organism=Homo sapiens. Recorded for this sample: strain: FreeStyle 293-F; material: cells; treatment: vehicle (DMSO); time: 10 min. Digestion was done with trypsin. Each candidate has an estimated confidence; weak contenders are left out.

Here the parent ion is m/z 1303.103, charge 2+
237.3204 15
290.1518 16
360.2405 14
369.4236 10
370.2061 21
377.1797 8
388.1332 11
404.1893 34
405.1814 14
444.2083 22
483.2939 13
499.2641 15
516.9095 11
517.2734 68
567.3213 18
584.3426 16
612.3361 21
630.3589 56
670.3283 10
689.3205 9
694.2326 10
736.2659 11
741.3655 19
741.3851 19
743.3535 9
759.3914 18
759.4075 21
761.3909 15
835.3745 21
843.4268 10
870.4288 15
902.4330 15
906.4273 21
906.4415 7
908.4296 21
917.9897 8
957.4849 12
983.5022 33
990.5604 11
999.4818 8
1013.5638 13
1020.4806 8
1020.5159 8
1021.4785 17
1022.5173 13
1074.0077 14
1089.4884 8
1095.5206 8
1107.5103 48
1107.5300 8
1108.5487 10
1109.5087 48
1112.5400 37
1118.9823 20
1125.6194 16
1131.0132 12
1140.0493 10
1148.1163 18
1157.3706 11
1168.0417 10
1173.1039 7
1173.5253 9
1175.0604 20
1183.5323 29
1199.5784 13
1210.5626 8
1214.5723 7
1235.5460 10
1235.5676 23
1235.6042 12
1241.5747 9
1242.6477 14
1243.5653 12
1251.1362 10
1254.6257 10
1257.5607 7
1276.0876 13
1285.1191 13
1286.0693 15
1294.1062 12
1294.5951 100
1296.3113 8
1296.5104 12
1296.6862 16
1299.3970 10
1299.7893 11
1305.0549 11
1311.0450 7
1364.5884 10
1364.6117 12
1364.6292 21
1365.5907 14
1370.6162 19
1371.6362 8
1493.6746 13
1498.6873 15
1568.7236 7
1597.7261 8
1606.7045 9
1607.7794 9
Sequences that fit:
* (cam)-IAQLEEELEEEQSNM(ox)ELLNDR - 75%
Precursor neutral mass: 2604.191 Da
Explained peaks: b3 = 370.2061, internal-EEE = 388.1332, y3 = 404.1893, b4 = 483.2939, y4-H2O = 499.2641, y4 = 517.2734, a5 = 584.3426, b5 = 612.3361, y5 = 630.3589, b6 = 741.3851, y6 = 759.4075, b7 = 870.4288, y7 = 906.4415, b8 = 983.5022, y8 = 1020.4806, y9-H2O = 1089.4884, b9-NH3 = 1095.5206, y9 = 1107.5103, y18-H2O++ = 1109.5087, b9 = 1112.5400, y19-H2O++ = 1173.5253, y10 = 1235.5676, b10 = 1241.5747, parent-H2O++ = 1294.1062, parent-NH3++ = 1294.5951, y11 = 1364.6117, b11 = 1370.6162, y12 = 1493.6746, b12 = 1498.6873, b13-NH3 = 1568.7236